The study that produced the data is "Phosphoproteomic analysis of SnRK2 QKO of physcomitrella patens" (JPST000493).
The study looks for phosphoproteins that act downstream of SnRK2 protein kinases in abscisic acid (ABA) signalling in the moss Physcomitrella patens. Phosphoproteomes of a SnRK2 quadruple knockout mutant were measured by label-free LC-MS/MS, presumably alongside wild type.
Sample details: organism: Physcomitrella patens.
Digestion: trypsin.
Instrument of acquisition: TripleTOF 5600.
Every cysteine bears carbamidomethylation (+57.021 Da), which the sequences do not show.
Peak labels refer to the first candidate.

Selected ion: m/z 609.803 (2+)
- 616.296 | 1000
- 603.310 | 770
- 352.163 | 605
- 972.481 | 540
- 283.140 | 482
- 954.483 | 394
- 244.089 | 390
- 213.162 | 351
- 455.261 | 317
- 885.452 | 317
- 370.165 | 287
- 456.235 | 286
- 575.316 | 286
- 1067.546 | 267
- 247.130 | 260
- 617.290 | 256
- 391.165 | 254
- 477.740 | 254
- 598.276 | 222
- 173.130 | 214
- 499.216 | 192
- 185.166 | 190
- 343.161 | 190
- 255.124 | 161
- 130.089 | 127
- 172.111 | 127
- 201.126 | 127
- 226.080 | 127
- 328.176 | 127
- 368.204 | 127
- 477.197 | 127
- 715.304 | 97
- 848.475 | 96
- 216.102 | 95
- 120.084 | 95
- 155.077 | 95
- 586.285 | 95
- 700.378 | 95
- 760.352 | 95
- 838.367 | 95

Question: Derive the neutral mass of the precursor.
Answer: 1217.591 Da = 2 × (m/z − 1.00728).

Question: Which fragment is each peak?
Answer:
ion	m/z
F immonium	120.084
int SI-CO	173.130
a2	185.166
int SI	201.126
b2	213.162
y2	247.130
int PGQ	283.140
int VDQ	343.161
int DQF	391.165
b5-NH3	586.285
b5	603.310
y6	616.296
b6	700.378
b8	885.452
b9-H2O	954.483
b9	972.481
b10-H2O	1067.546

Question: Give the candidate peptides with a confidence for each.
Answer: LVDQFPGQSID
Estimated confidence: 99%

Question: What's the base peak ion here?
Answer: The signal at m/z 616.296 is annotated y6: the last 6 residues (PGQSID), charge 1+.

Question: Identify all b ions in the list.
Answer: b2, b5, b6, b8 and b9.

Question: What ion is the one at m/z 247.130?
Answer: At m/z 247.130: y2, corresponding to the last 2 residues (ID), charge 1+.

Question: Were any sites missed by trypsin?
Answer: None.